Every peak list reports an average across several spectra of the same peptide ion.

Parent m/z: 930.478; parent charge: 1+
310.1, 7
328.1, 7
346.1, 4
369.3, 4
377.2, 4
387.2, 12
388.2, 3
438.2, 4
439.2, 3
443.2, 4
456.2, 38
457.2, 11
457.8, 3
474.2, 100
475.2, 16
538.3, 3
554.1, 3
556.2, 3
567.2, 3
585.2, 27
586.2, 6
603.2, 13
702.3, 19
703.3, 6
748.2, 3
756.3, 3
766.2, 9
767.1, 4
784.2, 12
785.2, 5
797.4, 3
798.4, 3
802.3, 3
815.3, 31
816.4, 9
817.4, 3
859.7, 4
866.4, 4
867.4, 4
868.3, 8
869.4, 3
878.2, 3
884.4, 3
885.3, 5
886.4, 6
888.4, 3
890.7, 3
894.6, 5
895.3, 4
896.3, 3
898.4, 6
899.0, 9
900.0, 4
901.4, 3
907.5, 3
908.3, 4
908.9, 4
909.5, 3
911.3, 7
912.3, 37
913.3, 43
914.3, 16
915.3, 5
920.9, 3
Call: DIVEPTEK
Probability: 99%
PTMs: none; Theoretical neutral mass: 929.4706 Da; Cleavages seen: 5 of 7; Source protein: Small ribosomal subunit protein uS10 (rpsJ, P0A7R5); Residues: 75-82
What each peak is: y4-H2O = 456.2, y4 = 474.2, y4 13C = 475.2, y5-H2O = 585.2, y5-H2O 13C = 586.2, y5 = 603.2, y6 = 702.3, y6 13C = 703.3, b7-H2O = 766.2, b7-H2O 13C = 767.1, b7 = 784.2, b7 13C = 785.2, y7 = 815.3, y7 13C = 816.4, precursor-H2O = 912.3, precursor-NH3 = 913.3

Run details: The sample originates from Escherichia coli. Which fragmentation method? CID. Fragment m/z values are accurate only to about 0.5.